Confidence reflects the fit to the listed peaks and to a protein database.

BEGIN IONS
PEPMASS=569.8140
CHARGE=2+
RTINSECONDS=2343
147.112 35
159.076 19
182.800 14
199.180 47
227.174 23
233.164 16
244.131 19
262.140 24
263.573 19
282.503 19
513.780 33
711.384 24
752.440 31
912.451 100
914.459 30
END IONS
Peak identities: 147.112 = y1 +K; 262.140 = y2 +D; 711.384 = y7; 912.451 = y9 +NS; 227.174 = b2 +II; 244.131 = y2-H2O; 199.180 = a2
Plausible peptides:
1) IINSHGGVVDK 0.90
PTMs: none
Theoretical neutral mass: 1137.6142 Da
Precursor mass error: -0.7 ppm
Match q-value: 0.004
Precursor neutral mass: 1137.613 Da

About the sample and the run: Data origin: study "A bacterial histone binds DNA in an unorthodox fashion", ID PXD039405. Cleaved with trypsin. The spectra were recorded with HCD fragmentation.